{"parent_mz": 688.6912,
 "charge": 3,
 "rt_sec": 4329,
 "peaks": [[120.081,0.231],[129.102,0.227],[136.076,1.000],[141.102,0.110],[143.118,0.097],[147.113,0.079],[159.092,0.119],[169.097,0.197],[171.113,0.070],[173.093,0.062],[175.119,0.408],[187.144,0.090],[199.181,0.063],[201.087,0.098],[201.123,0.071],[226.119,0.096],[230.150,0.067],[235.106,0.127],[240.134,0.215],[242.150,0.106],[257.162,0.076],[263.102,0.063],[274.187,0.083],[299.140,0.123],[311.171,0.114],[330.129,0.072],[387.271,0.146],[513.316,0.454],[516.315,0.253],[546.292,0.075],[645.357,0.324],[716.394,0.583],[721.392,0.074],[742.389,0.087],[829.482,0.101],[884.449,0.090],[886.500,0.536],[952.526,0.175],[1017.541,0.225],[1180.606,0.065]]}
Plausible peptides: {"TKYSLQYYMGLAEELVR": "99%"}
PTMs: none
Calculated monoisotopic mass: 2063.0398 Da
Mass error: +5.8 ppm
Explained intensity: 64%
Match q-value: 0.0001
Neutral mass: 2063.052 Da
Order not fixed by the main ion series: T1-K2, Y3-Q6
Peaks accounted for: Y immonium = 136.076, internal GL-CO = 143.118, internal GL = 171.113, internal AE-CO = 173.093, y1 = 175.119, internal AE = 201.087, internal SL = 201.123, b2 = 230.150, internal LQ = 242.150, y2-NH3 = 257.162, y2 = 274.187, internal AEE = 330.129, y3 = 387.271, y4 = 516.315, y5 = 645.357, y6 = 716.394, b6 = 721.392, y7 = 829.482, b7 = 884.449, y8 = 886.500, y9 = 1017.541, y10 = 1180.606

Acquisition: organism=Homo sapiens. Cleaved with trypsin. Note that the data were acquired on Q Exactive HF with HCD fragmentation.